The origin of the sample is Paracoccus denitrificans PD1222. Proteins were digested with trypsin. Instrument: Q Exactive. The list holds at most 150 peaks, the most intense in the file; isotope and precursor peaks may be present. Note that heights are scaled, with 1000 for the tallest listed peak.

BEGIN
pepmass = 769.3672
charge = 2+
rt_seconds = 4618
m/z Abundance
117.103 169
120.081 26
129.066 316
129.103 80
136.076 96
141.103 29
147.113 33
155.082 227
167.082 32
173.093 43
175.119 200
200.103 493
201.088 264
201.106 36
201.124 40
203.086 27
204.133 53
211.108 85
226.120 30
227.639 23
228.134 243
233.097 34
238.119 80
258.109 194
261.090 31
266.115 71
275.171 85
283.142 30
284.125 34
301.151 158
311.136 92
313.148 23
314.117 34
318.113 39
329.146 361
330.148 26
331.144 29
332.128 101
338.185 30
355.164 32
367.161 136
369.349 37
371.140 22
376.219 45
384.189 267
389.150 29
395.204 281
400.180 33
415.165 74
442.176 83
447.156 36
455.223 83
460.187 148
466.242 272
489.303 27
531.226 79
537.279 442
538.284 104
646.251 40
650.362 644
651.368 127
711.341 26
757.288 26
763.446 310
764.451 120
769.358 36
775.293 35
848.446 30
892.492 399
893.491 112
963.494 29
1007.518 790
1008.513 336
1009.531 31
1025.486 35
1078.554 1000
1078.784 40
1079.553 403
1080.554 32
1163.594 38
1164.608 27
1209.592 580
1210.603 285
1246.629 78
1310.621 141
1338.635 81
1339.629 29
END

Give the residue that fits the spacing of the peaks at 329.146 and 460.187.
Gap: 131.041 | Match: methionine (M) | Residue mass: 131.040

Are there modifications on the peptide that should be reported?
Negative.

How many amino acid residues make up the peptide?
The peptide is 15 residues long.

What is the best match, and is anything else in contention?
AGAEMADEILAAGYR, probability 0.99

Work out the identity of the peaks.
1078.554 y10, 1007.518 y9, 650.362 y6, 1209.592 y11, 200.103 b3, 537.279 y5, 1079.553 y10 iso1, 892.492 y8, 329.146 b4, 1008.513 y9 iso1, 129.066 b2, 763.446 y7, 1210.603 y11 iso1, 395.204 y3, 466.242 y4, 201.088 internal AE, 175.119 y1, 258.109 internal GAE, 301.151 a4, 460.187 b5, 651.368 y6 iso1, 764.451 y7 iso1, 893.491 y8 iso1, 538.284 y5 iso1, 332.128 internal AEM, 136.076 imm Y, 311.136 b4-H2O, 442.176 b5-H2O, 1338.635 y12, 531.226 b6, 173.093 internal AE-CO, 646.251 b7, 318.113 internal MAD, 201.106 b3 iso1, 447.156 internal EMAD, 775.293 b8, 314.117 internal AEM-H2O, 233.097 internal EM-CO, 1080.554 y10 iso2, 261.090 internal EM, 338.185 y2, 1339.629 y12 iso1, 389.150 internal GAEM, 203.086 internal MA, 330.148 b4 iso1, 757.288 b8-H2O

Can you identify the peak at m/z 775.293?
The peak at m/z 775.293 belongs to b8, i.e. the first 8 residues (AGAEMADE), charge 1+.

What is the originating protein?
Periplasmic binding protein/LacI transcriptional regulator (Pden_1978, A1B3H6), residues 171 to 185.

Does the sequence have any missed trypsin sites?
No, none.